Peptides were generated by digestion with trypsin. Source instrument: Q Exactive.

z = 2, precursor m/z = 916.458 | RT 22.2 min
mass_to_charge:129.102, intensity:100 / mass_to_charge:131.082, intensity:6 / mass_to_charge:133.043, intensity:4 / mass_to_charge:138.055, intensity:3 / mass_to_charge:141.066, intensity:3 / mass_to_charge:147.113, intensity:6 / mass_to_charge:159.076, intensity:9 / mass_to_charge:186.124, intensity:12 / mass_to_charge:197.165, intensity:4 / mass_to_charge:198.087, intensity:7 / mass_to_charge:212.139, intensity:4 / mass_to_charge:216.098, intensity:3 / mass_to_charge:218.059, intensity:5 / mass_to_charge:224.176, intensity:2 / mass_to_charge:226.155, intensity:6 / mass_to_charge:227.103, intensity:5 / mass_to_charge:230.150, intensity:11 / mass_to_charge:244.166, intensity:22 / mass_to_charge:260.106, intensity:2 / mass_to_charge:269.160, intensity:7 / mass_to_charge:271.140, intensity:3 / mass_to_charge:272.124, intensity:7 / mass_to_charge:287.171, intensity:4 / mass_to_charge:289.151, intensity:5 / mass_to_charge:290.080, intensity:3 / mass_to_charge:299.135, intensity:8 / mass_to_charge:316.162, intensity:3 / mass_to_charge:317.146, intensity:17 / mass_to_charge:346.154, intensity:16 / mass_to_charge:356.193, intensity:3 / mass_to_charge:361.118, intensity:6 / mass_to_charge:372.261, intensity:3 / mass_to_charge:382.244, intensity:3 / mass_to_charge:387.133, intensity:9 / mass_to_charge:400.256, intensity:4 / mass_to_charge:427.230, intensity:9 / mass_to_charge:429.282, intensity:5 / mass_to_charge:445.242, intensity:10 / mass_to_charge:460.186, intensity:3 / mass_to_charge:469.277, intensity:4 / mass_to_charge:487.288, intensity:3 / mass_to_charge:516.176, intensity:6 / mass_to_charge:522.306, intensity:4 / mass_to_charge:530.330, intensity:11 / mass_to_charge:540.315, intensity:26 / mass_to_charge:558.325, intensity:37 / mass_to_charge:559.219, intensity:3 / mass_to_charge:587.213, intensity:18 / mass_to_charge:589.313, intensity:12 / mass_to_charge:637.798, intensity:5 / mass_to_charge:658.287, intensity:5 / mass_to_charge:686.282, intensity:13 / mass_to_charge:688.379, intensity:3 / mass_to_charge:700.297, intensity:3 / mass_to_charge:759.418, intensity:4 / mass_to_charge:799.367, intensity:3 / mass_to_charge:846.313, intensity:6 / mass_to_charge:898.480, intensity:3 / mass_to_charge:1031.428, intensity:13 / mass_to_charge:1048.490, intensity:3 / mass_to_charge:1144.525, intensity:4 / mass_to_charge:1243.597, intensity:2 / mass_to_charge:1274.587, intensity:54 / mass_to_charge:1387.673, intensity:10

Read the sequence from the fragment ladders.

The precursor ion (m/z 916.458, charge 2+) has a neutral mass of 1830.901 Da.

y ladder, read from the C-terminal end, beginning with water plus a proton (19.018):
y1 147.113: +128.095 = K
y2 244.166: +97.053 = P
y3 372.261: +128.095 = K
y4 429.282: +57.021 = G
y5 589.313: +160.031 = C(+57.02)
y6 688.379: +99.066 = V
y7 759.418: +71.039 = A
y9 1048.490: +289.072 = a gap that may be C(+57.02) + E (this step gives no order)
y11 1274.587: +226.097 = a gap that may be E + P (this step gives no order)
y12 1387.673: +113.086 = L/I
Gap from the last y ion to MH+: 444.24 = unidentified residues

From a start of one proton (1.007), the b ions read from the N-terminal end:
b2 159.076: +158.069 = a gap that may be A + S, or G + T (this step gives no order)
b3 216.098: +57.022 = G
b4 317.146: +101.048 = T
b5 445.242: +128.096 = K
b6 558.325: +113.083 = L/I
b(n) 1144.525: +586.200 = unidentified residues
b(n) 1243.597: +99.072 = V

Combined: (158.069 Da)GTKL(226.097 Da)(289.072 Da)AVC(cam)GKPK. These steps give only the mass of each gap. Mass does not tell L from I, so L stands for either.

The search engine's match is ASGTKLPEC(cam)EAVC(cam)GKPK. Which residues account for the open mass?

158.069: AS, 158.069 by calculation
226.097: PE, 226.095 by calculation
289.072: C(cam)E, 289.073 by calculation
The whole peptide comes to 1830.897 Da, against 1830.901 measured.

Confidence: 0.99
Labelled peaks: 147.113 = y1+; 244.166 = y2+; 372.261 = y3+; 429.282 = y4+; 589.313 = y5+; 688.379 = y6+; 759.418 = y7+; 1048.490 = y9+; 1274.587 = y11+; 637.798 = y11++; 1387.673 = y12+; 159.076 = b2+; 216.098 = b3+; 317.146 = b4+; 445.242 = b5+; 558.325 = b6+; 1144.525 = b11+; 1243.597 = b12+; 129.102 = y1-H2O+; 226.155 = y2-H2O+; 141.066 = b2-H2O+; 198.087 = b3-H2O+; 299.135 = b4-H2O+; 427.230 = b5-H2O+; 540.315 = b6-H2O+; 131.082 = a2+; 289.151 = a4+; 530.330 = a6+; 186.124 = int. GK; 212.139 = int. TK-H2O; 218.059 = int. C(cam)G; 227.103 = int. PE; 230.150 = int. TK; 260.106 = int. VC(cam); 269.160 = int. GTK-H2O; 287.171 = int. GTK; 290.080 = int. EC(cam); 346.154 = int. C(cam)GK; 361.118 = int. C(cam)EA; 387.133 = int. PEC(cam); 400.256 = int. GTKL; 460.186 = int. C(cam)EAV; 516.176 = int. PEC(cam)E; 587.213 = int. PEC(cam)EA; 686.282 = int. PEC(cam)EAV; 133.043 = imm(C(cam))